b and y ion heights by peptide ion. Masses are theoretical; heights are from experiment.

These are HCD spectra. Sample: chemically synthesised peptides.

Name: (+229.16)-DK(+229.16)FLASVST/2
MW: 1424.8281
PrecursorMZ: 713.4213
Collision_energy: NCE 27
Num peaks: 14
207.098 6 y2
345.197 7 b1
481.807 12 b4^2
517.326 24 b5^2
560.842 54 b6^2
610.376 100 b7^2
653.892 84 b8^2
702.455 1 b2
849.523 2 b3
962.608 5 b4
1033.645 6 b5
1081.646 8 y8
1120.677 5 b6
1219.745 3 b7

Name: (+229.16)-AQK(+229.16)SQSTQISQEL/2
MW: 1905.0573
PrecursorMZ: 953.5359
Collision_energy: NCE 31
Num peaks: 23
132.102 3 y1
261.145 4 y2
301.207 8 b1
389.203 4 y3
429.266 5 b2
476.235 4 y4
544.827 6 b6^2
589.319 2 y5
595.351 14 b7^2
659.380 100 b8^2
715.922 86 b9^2
717.378 1 y6
759.438 43 b10^2
786.524 5 b3
823.467 37 b11^2
873.556 3 b4
887.989 59 b12^2
1001.614 4 b5
1088.646 3 b6
1189.694 4 b7
1317.753 7 b8
1430.837 5 b9
1517.869 2 b10

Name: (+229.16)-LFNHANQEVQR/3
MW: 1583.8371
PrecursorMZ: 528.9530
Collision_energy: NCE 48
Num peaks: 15
175.119 32 y1
303.178 9 y2
343.254 65 b1
371.216 15 b4^2
402.246 16 y3
406.734 3 b5^2
463.756 4 b6^2
490.323 59 b2
527.785 1 b7^2
531.289 8 y4
604.366 100 b3
659.347 7 y5
741.424 3 b4
773.390 14 y6
844.427 11 y7

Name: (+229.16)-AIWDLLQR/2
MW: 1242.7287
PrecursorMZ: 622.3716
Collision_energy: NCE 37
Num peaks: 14
175.119 43 y1
301.207 33 b1
303.178 5 y2
414.291 26 b2
416.262 4 y3
529.346 84 y4
600.371 9 b3
644.373 7 y5
715.398 100 b4
828.482 42 b5
830.452 17 y6
941.566 17 b6
943.536 16 y7
1069.624 8 b7

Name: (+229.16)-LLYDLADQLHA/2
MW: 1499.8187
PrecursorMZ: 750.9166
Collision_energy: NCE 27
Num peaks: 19
227.114 82 y2
340.198 13 y3
343.254 8 b1
456.338 5 b2
468.257 13 y4
583.283 4 y5
619.402 6 b3
654.321 4 y6
706.393 100 b10^2
734.429 23 b4
767.405 17 y7
847.513 11 b5
882.432 4 y8
918.550 12 b6
1033.577 26 b7
1045.495 4 y9
1158.579 3 y10
1161.635 29 b8
1274.719 64 b9

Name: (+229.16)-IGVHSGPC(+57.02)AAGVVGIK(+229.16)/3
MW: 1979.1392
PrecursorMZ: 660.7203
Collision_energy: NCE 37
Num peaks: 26
318.705 13 b4^2
343.254 24 b1
362.221 8 b5^2
376.276 100 y1
390.732 32 b6^2
400.276 11 b2
401.273 2 y6^2
439.258 22 b7^2
489.360 27 y2
499.344 33 b3
519.274 66 b8^2
546.381 94 y3
554.792 65 b9^2
590.311 39 b10^2
618.821 64 b11^2
636.403 29 b4
645.450 73 y4
668.356 7 b12^2
723.435 17 b5
744.518 10 y5
780.457 21 b6
801.540 42 y6
819.453 4 y15^2
872.577 25 y7
943.614 8 y8
1037.540 4 b8

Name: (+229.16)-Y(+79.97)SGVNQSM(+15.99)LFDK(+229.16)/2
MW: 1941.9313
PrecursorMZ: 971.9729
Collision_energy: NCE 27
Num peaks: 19
376.276 100 y1
473.200 19 b1
491.303 16 y2
560.232 9 b2
617.253 4 b3
638.371 15 y3
716.322 17 b4
751.455 10 y4
830.365 13 b5
898.491 5 y5
958.423 17 b6
985.523 11 y6
1045.455 3 b7
1227.624 10 y8
1305.575 4 b9
1383.714 3 y10
1452.643 6 b10
1470.746 5 y11
1567.670 27 b11

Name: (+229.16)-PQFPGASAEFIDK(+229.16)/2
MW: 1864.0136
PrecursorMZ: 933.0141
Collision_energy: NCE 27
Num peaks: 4
376.276 100 y1
455.282 40 b2
602.350 60 b3
1263.678 20 y10

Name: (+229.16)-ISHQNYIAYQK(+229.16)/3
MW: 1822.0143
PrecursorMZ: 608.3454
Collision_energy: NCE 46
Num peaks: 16
284.176 29 b3^2
334.202 18 y3^2
343.254 37 b1
348.206 79 b4^2
376.276 48 y1
405.227 57 b5^2
430.286 93 b2
486.759 9 b6^2
504.334 31 y2
567.345 100 b3
667.398 23 y3
695.404 10 b4
738.435 23 y4
809.447 7 b5
851.519 5 y5
972.510 3 b6

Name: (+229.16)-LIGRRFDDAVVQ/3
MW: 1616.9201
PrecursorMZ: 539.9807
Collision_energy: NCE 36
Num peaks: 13
147.076 23 y1
246.145 5 y2
335.234 1 b4^2
343.254 3 b1
413.285 2 b5^2
416.250 1 y4
456.338 1 b2
486.819 2 b6^2
544.332 24 b7^2
601.846 100 b8^2
637.364 72 b9^2
686.899 56 b10^2
736.433 9 b11^2

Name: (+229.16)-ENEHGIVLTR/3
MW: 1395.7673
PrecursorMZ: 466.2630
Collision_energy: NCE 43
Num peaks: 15
175.119 42 y1
276.167 10 y2
359.213 33 b1
370.182 54 b4^2
389.251 21 y3
398.245 6 y7^2
398.693 50 b5^2
455.235 6 b6^2
473.256 67 b2
488.319 40 y4
601.403 17 y5
602.298 100 b3
658.425 56 y6
739.357 2 b4
795.484 4 y7

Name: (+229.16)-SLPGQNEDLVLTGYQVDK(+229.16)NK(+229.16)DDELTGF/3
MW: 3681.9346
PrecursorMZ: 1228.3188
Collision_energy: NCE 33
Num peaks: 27
317.202 62 b1
430.286 100 b2
527.339 3 b3
584.361 6 b4
712.419 18 b5
812.951 65 y10^2
826.462 3 b6
870.464 6 y11^2
919.999 6 y12^2
955.505 9 b7
984.028 6 y13^2
1065.560 3 y14^2
1070.532 47 b8
1094.070 9 y15^2
1144.594 15 y16^2
1153.594 9 y8
1183.616 21 b9
1201.136 18 y17^2
1208.660 9 b18^2
1250.670 9 y18^2
1267.637 6 y9
1282.684 21 b10
1307.212 9 y19^2
1395.768 9 b11
1624.895 6 y10
1627.335 12 y25^2
1739.922 3 y11